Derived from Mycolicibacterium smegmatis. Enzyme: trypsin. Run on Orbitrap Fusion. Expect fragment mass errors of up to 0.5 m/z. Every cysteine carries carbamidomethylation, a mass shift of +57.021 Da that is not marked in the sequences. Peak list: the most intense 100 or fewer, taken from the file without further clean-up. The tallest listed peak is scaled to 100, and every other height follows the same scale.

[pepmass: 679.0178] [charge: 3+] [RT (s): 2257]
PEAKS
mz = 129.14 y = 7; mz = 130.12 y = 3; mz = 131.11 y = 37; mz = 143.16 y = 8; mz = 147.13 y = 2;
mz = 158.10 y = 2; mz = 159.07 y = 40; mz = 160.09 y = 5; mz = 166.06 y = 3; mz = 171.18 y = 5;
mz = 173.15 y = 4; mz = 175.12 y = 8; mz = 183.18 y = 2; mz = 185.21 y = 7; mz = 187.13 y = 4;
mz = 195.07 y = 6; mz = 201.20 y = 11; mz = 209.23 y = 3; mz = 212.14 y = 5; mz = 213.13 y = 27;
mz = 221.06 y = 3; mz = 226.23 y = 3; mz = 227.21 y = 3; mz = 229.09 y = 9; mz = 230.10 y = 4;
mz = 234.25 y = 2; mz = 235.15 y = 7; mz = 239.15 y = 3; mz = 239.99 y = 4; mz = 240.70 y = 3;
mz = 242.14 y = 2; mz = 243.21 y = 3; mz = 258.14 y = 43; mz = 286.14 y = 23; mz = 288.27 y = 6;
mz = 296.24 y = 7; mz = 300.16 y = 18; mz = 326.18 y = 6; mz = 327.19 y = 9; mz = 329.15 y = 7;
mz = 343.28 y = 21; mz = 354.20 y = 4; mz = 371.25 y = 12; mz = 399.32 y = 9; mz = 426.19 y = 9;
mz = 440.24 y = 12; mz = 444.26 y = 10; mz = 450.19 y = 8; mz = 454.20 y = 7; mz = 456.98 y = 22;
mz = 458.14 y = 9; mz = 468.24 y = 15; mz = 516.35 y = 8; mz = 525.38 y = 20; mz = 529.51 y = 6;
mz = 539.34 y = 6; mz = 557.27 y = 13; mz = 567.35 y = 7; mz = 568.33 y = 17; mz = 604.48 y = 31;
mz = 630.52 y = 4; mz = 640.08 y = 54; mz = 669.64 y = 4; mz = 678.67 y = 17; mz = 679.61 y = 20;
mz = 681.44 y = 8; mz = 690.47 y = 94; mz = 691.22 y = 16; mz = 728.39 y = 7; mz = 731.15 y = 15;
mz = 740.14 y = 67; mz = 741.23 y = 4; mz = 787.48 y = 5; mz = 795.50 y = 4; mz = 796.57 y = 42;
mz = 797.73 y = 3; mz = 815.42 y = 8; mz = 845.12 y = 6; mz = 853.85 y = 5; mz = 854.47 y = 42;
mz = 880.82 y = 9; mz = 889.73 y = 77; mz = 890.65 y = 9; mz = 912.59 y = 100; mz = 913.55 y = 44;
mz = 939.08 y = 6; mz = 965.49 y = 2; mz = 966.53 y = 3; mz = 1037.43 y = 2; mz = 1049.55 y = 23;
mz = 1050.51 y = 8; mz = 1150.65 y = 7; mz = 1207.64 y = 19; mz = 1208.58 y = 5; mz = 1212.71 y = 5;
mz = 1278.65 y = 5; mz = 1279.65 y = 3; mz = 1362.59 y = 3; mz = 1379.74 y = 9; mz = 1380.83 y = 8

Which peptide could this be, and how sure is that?
1. SAVADLVTAGTHPSCPKPAR (confident, 99%)

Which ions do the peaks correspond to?
a2+ 131.11, y1-NH3+ 158.10, b2+ 159.07, y1+ 175.12, y2-NH3+ 229.09, b3+ 258.14, y3-NH3+ 326.18, b4+ 329.15, y3+ 343.28, b5-H2O+ 426.19, b5+ 444.26, y8++ 456.98, y9++ or y15-H2O+++ 525.38, b6-H2O+ 539.34, b6+ 557.27, y5+ 568.33, y11++ 604.48, y12++ 640.08, y13++ 690.47, y6+ 728.39, y14++ 740.14, y15++ 796.57, y7+ 815.42, y17++ 889.73, y8+ 912.59, y8+ isotope 913.55, y18++ 939.08, y9+ 1049.55, y9+ isotope 1050.51, y10+ 1150.65, y11+ 1207.64, y11+ isotope 1208.58, y12+ 1278.65, y12+ isotope 1279.65, y13+ 1379.74, y13+ isotope 1380.83

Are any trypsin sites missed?
No, none.

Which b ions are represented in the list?
b2, b3, b4, b5 and b6.

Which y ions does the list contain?
y1, y3, y5, y6, y7, y8, y9, y10, y11, y12, y13, y14, y15, y17 and y18.